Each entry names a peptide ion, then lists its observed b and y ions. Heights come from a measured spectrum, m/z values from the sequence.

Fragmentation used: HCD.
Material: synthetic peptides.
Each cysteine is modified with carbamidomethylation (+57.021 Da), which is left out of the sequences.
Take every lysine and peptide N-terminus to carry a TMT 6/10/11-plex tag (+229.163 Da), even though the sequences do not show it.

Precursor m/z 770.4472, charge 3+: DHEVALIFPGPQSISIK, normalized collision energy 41
241.632,4 <b2++>
306.153,47 <b3++>
345.197,15 <b1>
355.687,64 <b4++>
376.276,49 <y1>
391.206,100 <b5++>
447.748,11 <b6++>
482.256,22 <b2>
489.360,21 <y2>
501.313,4 <y7++>
576.392,68 <y3>
578.350,5 <y9++>
611.299,50 <b3>
689.476,17 <y4>
710.367,35 <b4>
776.508,29 <y5>
781.404,69 <b5>
894.488,40 <b6>
904.567,4 <y6>
1001.619,5 <y7>
1007.572,11 <b7>
1058.641,6 <y8>
1154.641,2 <b8>
1155.693,9 <y9>

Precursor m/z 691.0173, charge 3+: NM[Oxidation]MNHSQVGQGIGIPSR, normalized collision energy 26
359.204,50 <y3>
437.199,33 <b5++>
480.715,50 <b6++>
529.309,33 <y5>
544.744,67 <b7++>
594.279,67 <b8++>
622.789,17 <b9++>
686.819,33 <b10++>
699.415,33 <y7>
715.329,17 <b11++>
771.871,17 <b12++>
800.382,33 <b13++>
856.924,33 <b14++>
884.495,100 <y9>
983.563,50 <y10>
1111.622,33 <y11>
1198.654,33 <y12>

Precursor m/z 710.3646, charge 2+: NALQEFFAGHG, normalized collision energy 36
213.098,100 <y2>
270.120,52 <y3>
341.157,28 <y4>
344.213,17 <b1>
415.250,30 <b2>
488.225,12 <y5>
528.334,44 <b3>
635.294,6 <y6>
656.393,38 <b4>
672.849,3 <b10++>
764.336,2 <y7>
785.435,85 <b5>
932.504,57 <b6>
1005.479,1 <y9>
1079.572,29 <b7>
1150.609,22 <b8>
1207.631,25 <b9>

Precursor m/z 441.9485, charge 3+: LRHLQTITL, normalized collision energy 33
132.102,28 <y1>
233.150,26 <y2>
318.711,2 <b3++>
343.254,1 <b1>
375.253,5 <b4++>
439.282,44 <b5++>
489.806,100 <b6++>
499.355,2 <b2>
546.348,38 <b7++>
596.872,15 <b8++>
749.498,1 <b4>
877.557,1 <b5>
978.605,3 <b6>

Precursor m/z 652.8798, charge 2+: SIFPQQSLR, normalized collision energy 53
175.119,51 <y1>
288.203,8 <y2>
317.202,100 <b1>
375.235,5 <y3>
430.286,79 <b2>
503.294,2 <y4>
577.355,48 <b3>
631.352,2 <y5>
728.405,4 <y6>
802.466,1 <b5>
875.473,2 <y7>

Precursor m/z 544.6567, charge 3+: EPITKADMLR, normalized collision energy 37
175.119,50 <y1>
288.203,3 <y2>
359.213,45 <b1>
419.243,51 <y3>
456.266,6 <b2>
481.786,1 <y6++>
514.331,7 <b5++>
532.310,5 <y7++>
534.270,3 <y4>
549.850,4 <b6++>
569.350,7 <b3>
588.852,2 <y8++>
605.308,5 <y5>
607.363,100 <b7++>
637.379,72 <y9++>
670.397,3 <b4>
672.883,33 <b8++>
962.565,1 <y6>
1063.613,2 <y7>
1273.750,3 <y9>

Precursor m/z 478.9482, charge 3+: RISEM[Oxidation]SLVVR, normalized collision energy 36
175.119,100 <y1>
187.132,1 <y3++>
193.639,19 <b1++>
243.674,2 <y4++>
250.181,3 <b2++>
274.187,21 <y2>
293.697,7 <b3++>
358.219,24 <b4++>
373.256,51 <y3>
431.736,5 <b5++>
475.252,18 <b6++>
486.340,43 <y4>
531.794,26 <b7++>
573.372,62 <y5>
581.329,25 <b8++>
586.387,2 <b3>
630.863,4 <b9++>
715.430,4 <b4>
720.407,4 <y6>
949.497,2 <b6>
1062.582,4 <b7>
1161.650,1 <b8>

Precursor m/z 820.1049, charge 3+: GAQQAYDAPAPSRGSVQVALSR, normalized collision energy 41
175.119,70 <y1>
262.151,16 <y2>
287.192,32 <b1>
358.229,46 <b2>
446.272,15 <y4>
486.287,59 <b3>
536.815,2 <y10++>
545.341,8 <y5>
580.331,4 <y11++>
614.346,53 <b4>
628.857,9 <y12++>
664.376,2 <y13++>
673.399,9 <y6>
685.383,41 <b5>
712.902,10 <y14++>
748.421,100 <y15++>
772.468,5 <y7>
805.934,2 <y16++>
843.924,3 <b15++>
848.446,9 <b6>
859.500,4 <y8>
887.466,1 <y17++>
893.458,5 <b16++>
916.521,19 <y9>
922.984,2 <y18++>
957.487,10 <b17++>
963.473,49 <b7>
987.014,1 <y19++>
1007.021,4 <b18++>
1034.510,13 <b8>
1042.540,4 <b19++>
1131.563,1 <b9>
1202.600,4 <b10>

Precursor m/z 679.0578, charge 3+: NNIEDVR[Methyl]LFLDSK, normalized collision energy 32
344.213,2 <b1>
376.276,2 <y1>
458.256,2 <b2>
463.308,12 <y2>
542.801,1 <b7++>
571.340,2 <b3>
578.335,3 <y3>
610.882,100 <y8++>
672.877,1 <b9++>
691.419,3 <y4>
700.383,3 <b4>
786.933,12 <b11++>
815.410,46 <b5>
838.487,2 <y5>
846.480,2 <y12++>
914.478,1 <b6>
951.571,2 <y6>

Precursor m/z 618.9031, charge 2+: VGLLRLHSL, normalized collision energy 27
110.071,14 <immonium H>
132.102,4 <y1>
219.134,8 <y2>
329.239,84 <b1>
356.193,25 <y3>
384.768,28 <b5++>
386.260,10 <b2>
441.310,14 <b6++>
454.787,5 <y8++>
469.277,13 <y4>
499.344,17 <b3>
509.840,100 <b7++>
553.356,93 <b8++>
612.428,5 <b4>
625.378,9 <y5>
738.462,11 <y6>
768.529,8 <b5>
851.546,5 <y7>
881.613,8 <b6>
908.568,56 <y8>

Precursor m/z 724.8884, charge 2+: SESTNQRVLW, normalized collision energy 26
205.097,11 <y1>
317.202,12 <b1>
318.181,13 <y2>
446.245,24 <b2>
516.767,45 <b7++>
533.277,8 <b3>
566.301,32 <b8++>
573.351,4 <y4>
622.843,100 <b9++>
634.325,10 <b4>
701.409,6 <y5>
748.367,15 <b5>
876.426,8 <b6>
1003.532,20 <y8>
1131.596,2 <b8>
1132.575,11 <y9>
1244.680,2 <b9>

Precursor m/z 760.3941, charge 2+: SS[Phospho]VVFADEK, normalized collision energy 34
317.202,46 <b1>
376.276,50 <y1>
484.201,14 <b2>
505.318,100 <y2>
583.269,3 <b3>
620.345,22 <y3>
682.337,17 <b4>
691.382,30 <y4>
829.406,5 <b5>
838.451,33 <y5>
937.519,22 <y6>
1015.470,4 <b7>
1036.588,14 <y7>

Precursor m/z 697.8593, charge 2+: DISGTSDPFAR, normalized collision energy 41
175.119,26 <y1>
246.156,4 <y2>
345.197,40 <b1>
393.224,2 <y3>
458.281,10 <b2>
490.277,100 <y4>
545.313,8 <b3>
602.335,7 <b4>
703.382,5 <b5>
790.414,3 <b6>
905.441,26 <b7>
937.437,2 <y9>
1050.521,3 <y10>